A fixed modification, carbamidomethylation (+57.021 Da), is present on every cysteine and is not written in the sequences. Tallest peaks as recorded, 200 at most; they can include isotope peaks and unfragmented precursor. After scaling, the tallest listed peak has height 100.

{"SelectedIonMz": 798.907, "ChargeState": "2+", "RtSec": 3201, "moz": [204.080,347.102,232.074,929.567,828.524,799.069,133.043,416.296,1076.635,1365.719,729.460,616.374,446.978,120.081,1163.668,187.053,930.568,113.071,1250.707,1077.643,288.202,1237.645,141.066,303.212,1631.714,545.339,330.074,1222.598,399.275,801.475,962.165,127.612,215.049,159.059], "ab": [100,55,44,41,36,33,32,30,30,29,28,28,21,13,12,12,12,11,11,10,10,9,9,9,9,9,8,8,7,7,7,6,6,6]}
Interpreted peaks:
303.21  y2 +RK
416.30  y3 +L
545.34  y4 +E
616.37  y5 +A
729.46  y6 +L
828.52  y7 +V
929.57  y8 +T
1076.64  y9 +F
1163.67  y10 +S
1250.71  y11 +S
1365.72  y12 +D
232.07  b2 +CA
347.10  b3 +D
399.28  y3-NH3
133.04  a1
204.08  a2
120.08  imm(F)
930.57  y8 isotope
1077.64  y9 isotope
Putative peptide: CADSSFTVLAELRK
Posterior probability: 99%
Formula: C68H113N19O23S; Source protein: Mucin-5B (MUC5B, Q9HC84); Precursor neutral mass: 1595.799 Da; Residues the ladder does not order: C1-A2, R13-K14

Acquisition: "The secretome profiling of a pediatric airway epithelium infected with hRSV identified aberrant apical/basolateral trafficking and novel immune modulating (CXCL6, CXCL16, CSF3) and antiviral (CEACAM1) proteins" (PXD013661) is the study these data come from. Origin (species): Homo sapiens. The sample: material: well-differentiated pediatric bronchial epithelial cell culture secretome; time: 96 hours post-infection. enzyme=trypsin. The peptide ions were fragmented by HCD; the mass spectrometer was Q Exactive.